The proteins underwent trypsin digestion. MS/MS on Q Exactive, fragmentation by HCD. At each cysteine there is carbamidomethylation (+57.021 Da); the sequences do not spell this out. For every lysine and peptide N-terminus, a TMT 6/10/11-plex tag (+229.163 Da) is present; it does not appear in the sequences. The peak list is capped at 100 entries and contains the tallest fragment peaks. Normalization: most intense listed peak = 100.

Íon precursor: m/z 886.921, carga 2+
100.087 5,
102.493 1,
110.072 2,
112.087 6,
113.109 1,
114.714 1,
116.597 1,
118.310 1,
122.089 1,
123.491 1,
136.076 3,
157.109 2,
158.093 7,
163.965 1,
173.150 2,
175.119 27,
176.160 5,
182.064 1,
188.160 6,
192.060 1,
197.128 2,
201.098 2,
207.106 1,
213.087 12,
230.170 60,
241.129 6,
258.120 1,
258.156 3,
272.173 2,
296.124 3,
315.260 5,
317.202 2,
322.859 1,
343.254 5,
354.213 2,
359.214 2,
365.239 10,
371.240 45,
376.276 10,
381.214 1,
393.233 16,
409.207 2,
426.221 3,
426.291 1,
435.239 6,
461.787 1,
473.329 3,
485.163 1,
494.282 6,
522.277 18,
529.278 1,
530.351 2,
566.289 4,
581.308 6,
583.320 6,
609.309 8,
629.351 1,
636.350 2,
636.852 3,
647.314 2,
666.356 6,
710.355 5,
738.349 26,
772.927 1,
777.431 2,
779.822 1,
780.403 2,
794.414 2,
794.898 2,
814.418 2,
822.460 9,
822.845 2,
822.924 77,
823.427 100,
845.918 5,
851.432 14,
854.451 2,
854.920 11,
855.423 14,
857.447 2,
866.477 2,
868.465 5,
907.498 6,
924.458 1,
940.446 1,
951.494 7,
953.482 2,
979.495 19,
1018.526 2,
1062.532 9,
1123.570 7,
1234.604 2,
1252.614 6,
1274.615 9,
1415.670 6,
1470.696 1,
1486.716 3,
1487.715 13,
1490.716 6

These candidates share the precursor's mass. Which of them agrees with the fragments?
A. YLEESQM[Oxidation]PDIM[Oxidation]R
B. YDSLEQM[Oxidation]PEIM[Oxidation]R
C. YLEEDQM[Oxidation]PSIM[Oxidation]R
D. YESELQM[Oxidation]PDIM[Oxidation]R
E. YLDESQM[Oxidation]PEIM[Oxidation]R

D fits best. The matched b and y ions number 6 for A, 3 for B, 4 for C, 9 for D and 3 for E.

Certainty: confident
Interpreted peaks: 175.119 (y_1), 435.239 (y_3), 647.314 (y_5), 393.233 (b_1), 522.277 (b_2), 609.309 (b_3), 738.349 (b_4), 851.432 (b_5), 979.495 (b_6), 157.109 (y_1-H2O), 158.093 (y_1-NH3), 258.156 (y_2-CH4SO), 371.240 (y_3-CH4SO), 583.320 (y_5-CH4SO), 1062.532 (b_7-CH4SO), 1274.615 (b_9-CH4SO), 365.239 (a_1), 494.282 (a_2), 581.308 (a_3), 710.355 (a_4), 951.494 (a_6), 854.920 (precursor-CH4SO++), 112.087 (immonium R-NH3), 136.076 (immonium Y), 230.170 (intact tag), 855.423 (precursor-CH4SO++ iso1)